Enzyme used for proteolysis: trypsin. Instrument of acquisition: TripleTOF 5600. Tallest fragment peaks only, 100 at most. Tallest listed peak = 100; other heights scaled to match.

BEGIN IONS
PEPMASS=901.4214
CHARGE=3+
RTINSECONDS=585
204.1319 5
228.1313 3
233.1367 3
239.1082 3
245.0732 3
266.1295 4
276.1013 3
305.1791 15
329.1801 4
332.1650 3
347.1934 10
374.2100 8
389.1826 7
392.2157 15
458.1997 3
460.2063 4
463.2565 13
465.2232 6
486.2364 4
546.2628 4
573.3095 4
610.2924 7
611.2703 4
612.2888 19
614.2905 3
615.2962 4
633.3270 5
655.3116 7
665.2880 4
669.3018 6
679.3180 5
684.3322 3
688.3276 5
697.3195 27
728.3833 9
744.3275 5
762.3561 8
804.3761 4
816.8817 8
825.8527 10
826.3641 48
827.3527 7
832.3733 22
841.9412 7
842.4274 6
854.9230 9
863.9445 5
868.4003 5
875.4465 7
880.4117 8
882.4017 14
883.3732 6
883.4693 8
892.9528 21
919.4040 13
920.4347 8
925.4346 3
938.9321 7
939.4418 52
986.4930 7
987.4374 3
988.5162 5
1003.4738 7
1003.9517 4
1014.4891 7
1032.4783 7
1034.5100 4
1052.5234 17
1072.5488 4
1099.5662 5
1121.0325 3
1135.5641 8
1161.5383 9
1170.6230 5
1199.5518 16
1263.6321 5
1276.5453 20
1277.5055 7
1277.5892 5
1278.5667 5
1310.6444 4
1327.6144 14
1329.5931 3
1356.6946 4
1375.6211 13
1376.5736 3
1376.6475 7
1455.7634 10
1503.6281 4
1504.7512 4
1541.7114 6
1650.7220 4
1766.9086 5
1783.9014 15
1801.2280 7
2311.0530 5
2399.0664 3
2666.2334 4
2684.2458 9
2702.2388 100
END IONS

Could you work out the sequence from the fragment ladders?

The precursor has m/z 901.4214 and charge 3+, which gives a neutral mass of 2701.242 Da.

With water plus a proton (19.018) as the starting point, the y ladder from the C-terminus reads:
y2 204.1319: +185.1141 = a gap (could be G + K, in either order)
y3 305.1791: +101.0472 = T
y4 392.2157: +87.0366 = S
y5 463.2565: +71.0408 = A
y6 610.2924: +147.0359 = M(+15.99)
y7 697.3195: +87.0271 = S
y8 826.3641: +129.0446 = E
y9 939.4418: +113.0777 = L/I
y10 1052.5234: +113.0816 = L/I
y11 1199.5518: +147.0284 = M(+15.99)
y12 1327.6144: +128.0626 = Q
y14 1541.7114: +214.0970 = a gap (could be D + V, in either order)
From the end of the y ladder to the whole peptide (MH+): 1160.54 = a gap (residues unknown)

b series (read from the N-terminus; start 1.007, a proton):
b2 266.1295: +265.1222 = a gap (could be H + Q, in either order)
b4 465.2232: +199.0937 = a gap (could be A + Q, in either order)
b5 612.2888: +147.0656 = F
b6 669.3018: +57.0130 = G
b7 832.3733: +163.0715 = Y
b8 919.4040: +87.0307 = S
b9 1032.4783: +113.0743 = L/I
b10 1161.5383: +129.0600 = E
b11 1276.5453: +115.0070 = D
b12 1375.6211: +99.0758 = V
b14 1650.7220: +275.1009 = a gap (could be M(+15.99) + Q, in either order)
b ion 2311.0530: +660.3310 = a gap (residues unknown)

Sequence with mass gaps: {265.1222}{199.0937}FGYSLEDVQM[Oxidation]LLESM[Oxidation]AST{185.1141}. Any L could be I.

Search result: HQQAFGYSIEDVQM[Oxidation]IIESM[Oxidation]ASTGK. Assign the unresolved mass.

HQ weighs 265.117, for the gap of 265.1222.
QA weighs 199.096, for the gap of 199.0937.
GK weighs 185.116, for the gap of 185.1141.
Its calculated mass is 2701.236 Da, and the precursor gives 2701.242.

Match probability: 0.99
Identified fragments:
y2 204.1319
b2 266.1295
int QM[Oxidation] 276.1013
y3 305.1791
y4-18 374.2100
int QM[Oxidation]I 389.1826
y4 392.2157
b8^2 460.2063
y5 463.2565
b4 465.2232
y6 610.2924
b5 612.2888
y12-18^2 655.3116
b6 669.3018
y7-18 679.3180
b12^2 688.3276
y7 697.3195
y14-18^2 762.3561
a7 804.3761
b14^2 825.8527
y8 826.3641
b7 832.3733
y9-64 875.4465
b15^2 882.4017
b8 919.4040
b16^2 938.9321
y9 939.4418
b17^2 1003.4738
b9-18 1014.4891
b9 1032.4783
y10-18 1034.5100
y10 1052.5234
y11-64 1135.5641
b10 1161.5383
y11 1199.5518
b11 1276.5453
b23^2 1278.5667
y12 1327.6144
b12 1375.6211
y14 1541.7114
b14 1650.7220
b20 2311.0530
precursor 2702.2388